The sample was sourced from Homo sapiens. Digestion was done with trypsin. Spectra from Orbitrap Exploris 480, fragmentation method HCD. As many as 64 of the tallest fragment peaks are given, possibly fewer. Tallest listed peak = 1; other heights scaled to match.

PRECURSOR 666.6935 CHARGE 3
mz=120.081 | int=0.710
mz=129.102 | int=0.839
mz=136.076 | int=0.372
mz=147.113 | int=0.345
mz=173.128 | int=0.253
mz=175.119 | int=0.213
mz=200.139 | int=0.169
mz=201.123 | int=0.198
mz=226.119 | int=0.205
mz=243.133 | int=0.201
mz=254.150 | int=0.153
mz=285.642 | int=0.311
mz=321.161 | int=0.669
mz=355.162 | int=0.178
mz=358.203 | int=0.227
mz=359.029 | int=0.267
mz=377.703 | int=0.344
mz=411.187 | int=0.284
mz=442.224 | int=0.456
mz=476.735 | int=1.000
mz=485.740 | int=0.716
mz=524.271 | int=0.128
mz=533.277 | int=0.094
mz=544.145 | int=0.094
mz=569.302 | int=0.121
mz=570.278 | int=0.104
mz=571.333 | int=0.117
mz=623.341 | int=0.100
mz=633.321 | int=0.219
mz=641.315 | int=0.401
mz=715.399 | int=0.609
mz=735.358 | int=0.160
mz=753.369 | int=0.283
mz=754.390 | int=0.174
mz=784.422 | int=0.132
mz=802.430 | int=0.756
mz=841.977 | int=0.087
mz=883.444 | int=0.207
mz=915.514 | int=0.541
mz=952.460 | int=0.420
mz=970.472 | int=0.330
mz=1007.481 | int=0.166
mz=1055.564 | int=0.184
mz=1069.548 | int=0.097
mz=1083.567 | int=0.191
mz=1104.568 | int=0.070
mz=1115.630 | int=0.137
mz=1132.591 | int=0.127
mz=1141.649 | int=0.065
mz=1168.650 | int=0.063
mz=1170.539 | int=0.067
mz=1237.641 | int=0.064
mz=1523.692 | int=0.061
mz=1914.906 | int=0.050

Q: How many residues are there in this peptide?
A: 17 residues in total.

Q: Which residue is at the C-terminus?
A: Lysine, symbol K.

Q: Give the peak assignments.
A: b8-H2O++ 476.74, y1-H2O 129.10, y7 802.43, b8++ 485.74, imm F 120.08, b5++ 321.16, y6 715.40, y8 915.51, b7++ 442.22, b8-H2O 952.46, b5 641.32, y1 147.11, b6++ 377.70, b8 970.47, b4++ 285.64, int. SI-CO 173.13, y6++ 358.20, b7 883.44, int. PQ 226.12, int. LE 243.13, int. SI 201.12, int. PQE 355.16, y10 1115.63, y7-H2O 784.42, b4 570.28, b9-H2O++ 533.28

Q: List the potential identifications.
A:
1. RFHEALESILSPQETLK (confidence 99%)

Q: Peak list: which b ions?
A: b4, b5, b6, b7 and b8.

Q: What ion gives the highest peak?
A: You are looking at b8-H2O++ at m/z 476.735, which corresponds to the first 8 residues (RFHEALES), charge 2+ after loss of water.